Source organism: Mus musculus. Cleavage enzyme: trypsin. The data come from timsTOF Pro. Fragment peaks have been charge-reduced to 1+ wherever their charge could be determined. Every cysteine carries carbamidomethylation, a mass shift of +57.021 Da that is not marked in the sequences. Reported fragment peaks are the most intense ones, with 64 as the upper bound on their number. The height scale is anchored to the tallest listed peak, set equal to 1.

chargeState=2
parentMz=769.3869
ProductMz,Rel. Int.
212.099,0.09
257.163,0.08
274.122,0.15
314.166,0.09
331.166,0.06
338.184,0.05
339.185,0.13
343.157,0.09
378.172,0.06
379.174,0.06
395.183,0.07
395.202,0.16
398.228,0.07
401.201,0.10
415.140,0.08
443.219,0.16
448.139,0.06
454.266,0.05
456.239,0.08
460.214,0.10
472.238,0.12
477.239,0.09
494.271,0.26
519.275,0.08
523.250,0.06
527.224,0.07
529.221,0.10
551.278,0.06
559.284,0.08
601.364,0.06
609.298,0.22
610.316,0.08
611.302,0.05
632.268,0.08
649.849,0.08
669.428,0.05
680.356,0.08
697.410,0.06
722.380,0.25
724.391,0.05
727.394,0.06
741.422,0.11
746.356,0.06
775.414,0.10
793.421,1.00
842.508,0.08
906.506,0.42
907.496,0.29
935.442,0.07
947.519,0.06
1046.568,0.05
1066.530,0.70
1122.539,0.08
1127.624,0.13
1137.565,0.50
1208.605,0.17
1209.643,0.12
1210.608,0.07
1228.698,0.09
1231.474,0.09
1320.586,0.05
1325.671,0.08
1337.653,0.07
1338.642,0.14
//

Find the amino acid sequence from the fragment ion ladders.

A neutral mass of 1536.759 Da follows from the precursor at m/z 769.3869 with charge 2+.

The y-ion series, read from the C-terminus, with a start of 19.018 (water plus a proton):
y2 338.184: +319.166 = possibly R + Y
y3 395.202: +57.018 = G
y4 494.271: +99.069 = V
y5 609.298: +115.027 = D
y6 722.380: +113.082 = L/I
y7 793.421: +71.041 = A
y8 906.506: +113.085 = L/I
y9 1066.530: +160.024 = C(+57.02)
y10 1137.565: +71.035 = A
y11 1208.605: +71.040 = A
y12 1337.653: +129.048 = E
The whole peptide (MH+) lies 200.11 above the last y ion, matching possibly L/I + S, or T + V

Beginning at a proton (1.007), read the b ions from the N-terminus:
b(n) 401.201: +400.194 = unidentified residues
b(n) 472.238: +71.037 = A
b(n) 632.268: +160.030 = C(+57.02)

Result: [gap 200.11]EAACLALDVG[gap 319.166], incomplete where a mass is shown. Mass does not tell L from I, so L stands for either.

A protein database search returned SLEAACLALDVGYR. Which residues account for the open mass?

200.11 = SL (calculated 200.116)
319.166 = YR (calculated 319.164)
Peptide mass: 1536.761 Da (calculated).

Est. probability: 99%
Peak annotations: 274.122 = int CL; 338.184 = y2+; 378.172 = y3-NH3+; 395.202 = y3+; 401.201 = b4+; 472.238 = b5+; 477.239 = y4-NH3+; 494.271 = y4+; 609.298 = y5+; 632.268 = b6+; 722.380 = y6+; 775.414 = y7-H2O+; 793.421 = y7+; 906.506 = y8+; 1066.530 = y9+; 1137.565 = y10+; 1208.605 = y11+; 1337.653 = y12+